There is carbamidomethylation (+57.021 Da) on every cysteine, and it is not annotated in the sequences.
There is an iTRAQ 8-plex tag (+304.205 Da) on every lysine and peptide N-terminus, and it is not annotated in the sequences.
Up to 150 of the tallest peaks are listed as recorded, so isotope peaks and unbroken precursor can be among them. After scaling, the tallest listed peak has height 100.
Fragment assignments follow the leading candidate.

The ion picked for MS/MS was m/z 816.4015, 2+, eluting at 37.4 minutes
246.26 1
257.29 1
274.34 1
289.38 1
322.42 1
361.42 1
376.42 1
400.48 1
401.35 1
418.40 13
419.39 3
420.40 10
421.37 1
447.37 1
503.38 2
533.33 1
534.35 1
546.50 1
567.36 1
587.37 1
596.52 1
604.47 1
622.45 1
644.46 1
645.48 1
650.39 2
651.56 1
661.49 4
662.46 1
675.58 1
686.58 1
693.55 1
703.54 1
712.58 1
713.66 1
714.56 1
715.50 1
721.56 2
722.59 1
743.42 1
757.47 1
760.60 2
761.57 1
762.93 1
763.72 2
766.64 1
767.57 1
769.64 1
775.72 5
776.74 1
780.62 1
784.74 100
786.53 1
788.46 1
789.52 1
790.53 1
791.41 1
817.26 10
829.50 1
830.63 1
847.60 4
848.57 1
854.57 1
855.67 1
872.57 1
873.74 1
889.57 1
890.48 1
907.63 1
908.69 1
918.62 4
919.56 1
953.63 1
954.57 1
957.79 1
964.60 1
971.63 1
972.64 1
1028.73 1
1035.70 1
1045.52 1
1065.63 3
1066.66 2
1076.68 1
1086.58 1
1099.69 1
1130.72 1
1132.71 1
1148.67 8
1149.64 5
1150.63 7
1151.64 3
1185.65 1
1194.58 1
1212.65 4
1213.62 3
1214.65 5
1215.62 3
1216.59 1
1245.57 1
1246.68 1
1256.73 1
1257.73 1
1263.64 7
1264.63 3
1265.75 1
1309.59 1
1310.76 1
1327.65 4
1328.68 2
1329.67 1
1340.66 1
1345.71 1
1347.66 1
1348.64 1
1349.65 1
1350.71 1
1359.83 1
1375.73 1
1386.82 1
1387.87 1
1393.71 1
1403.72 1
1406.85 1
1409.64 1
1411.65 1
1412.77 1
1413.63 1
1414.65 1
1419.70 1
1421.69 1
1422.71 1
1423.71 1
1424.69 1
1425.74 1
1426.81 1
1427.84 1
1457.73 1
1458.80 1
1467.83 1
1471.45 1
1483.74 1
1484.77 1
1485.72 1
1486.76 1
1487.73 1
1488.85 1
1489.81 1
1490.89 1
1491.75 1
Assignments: 418.40 = y(4), 419.39 = y(4) 13C, 420.40 = b(1), 421.37 = b(1) 13C, 661.49 = y(7), 662.46 = y(7) 13C, 847.60 = y(9), 848.57 = y(9) 13C, 918.62 = y(10), 919.56 = y(10) 13C, 1065.63 = y(11), 1066.66 = y(11) 13C, 1212.65 = y(12), 1213.62 = y(12) 13C, 1214.65 = b(9), 1215.62 = b(9) 13C
ID: DM[Oxidation]FASVGADGSVR (confidence 99%)
Molecular formula: C61[13C]7H110N19[15N]O24S
Theoretical neutral mass: 1630.7928 Da
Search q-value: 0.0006
Protein: DDB1- and CUL4-associated factor 7 (Dcaf7, A6HJZ8)
Measured neutral mass: 1630.788 Da
Order not shown by the fragments: S5-V6, G7-D9, G10-R13

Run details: Material from Rattus rattus was analysed. The sample: material: INS-1E insulinoma cells; strain: INS-1E. enzyme=trypsin. For these measurements the instrument was LTQ Orbitrap Velos and fragmentation was done by CID. The fragment scans are low resolution (about ±0.5 m/z).